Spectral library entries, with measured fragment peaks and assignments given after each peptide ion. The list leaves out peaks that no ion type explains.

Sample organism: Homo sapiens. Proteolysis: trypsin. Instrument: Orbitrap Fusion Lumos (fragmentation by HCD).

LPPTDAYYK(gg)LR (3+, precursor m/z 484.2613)
- 136.07,100 (immonium Y)
- 175.12,18 (y1)
- 183.15,32 (a2)
- 211.14,18 (b2)
- 288.20,38 (y2)
- 296.16,14 (internal PPT)
- 314.13,15 (internal PTD)
- 347.20,11 (y4(2+))
- 385.17,13 (internal PTDA)
- 411.19,20 (internal PPTD)
- 482.23,32 (internal PPTDA)
- 524.28,10 (b5)
- 530.34,64 (y3)
- 595.31,31 (b6)
- 620.82,26 (y9(2+))
- 645.29,19 (internal PPTDAY)
- 669.35,26 (y10(2+))
- 693.40,94 (y4)
- 730.38,7 (a7)
- 758.37,10 (b7)
- 856.47,33 (y5)
- 927.50,23 (y6)
- 1042.53,44 (y7)
- 1143.58,33 (y8)
- 1240.63,7 (y9)
Certainty: 0.99

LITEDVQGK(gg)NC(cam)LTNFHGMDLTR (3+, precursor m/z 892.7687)
- 199.18,100 (a2)
- 227.17,32 (b2)
- 328.22,21 (b3)
- 346.13,40 (internal TED)
- 389.25,34 (y3)
- 572.30,21 (b5)
- 692.34,53 (y6)
- 817.38,61 (y20(3+))
- 829.40,36 (y7)
- 939.44,96 (y15(2+))
- 976.48,29 (y8)
- 994.48,35 (y16-18(2+))
- 994.96,58 (y16-17(2+))
- 1003.47,39 (y16(2+))
- 1090.52,23 (y9)
- 1110.50,29 (y18(2+))
- 1175.04,27 (y19(2+))
- 1191.55,36 (y10)
- 1225.57,60 (y20(2+))
- 1578.70,30 (y13)
Certainty: 0.99

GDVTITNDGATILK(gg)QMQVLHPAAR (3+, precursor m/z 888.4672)
- 185.16,21 (internal VL-28)
- 187.14,10 (internal TI-28)
- 213.16,25 (internal VL)
- 215.14,8 (internal TI)
- 272.12,10 (b3)
- 355.16,31 (b4-18)
- 373.17,25 (b4)
- 414.25,52 (y4)
- 468.25,18 (b5-18)
- 551.31,36 (y5)
- 664.38,15 (y6)
- 891.51,18 (y8)
- 896.01,9 (y15(2+))
- 924.52,21 (y16(2+))
- 925.02,27 (y16(2+) iso1)
- 982.03,15 (y17(2+))
- 1022.55,16 (y9)
- 1030.53,10 (y18-17(2+))
- 1039.06,23 (y18(2+))
- 1081.07,18 (y19-17(2+))
- 1089.58,66 (y19(2+))
- 1090.08,100 (y19(2+) iso1)
- 1146.13,17 (y20(2+))
- 1150.61,19 (y10)
- 1196.64,21 (y21(2+))
- 1392.76,17 (y11)
- 1505.84,17 (y12)
Certainty: 0.99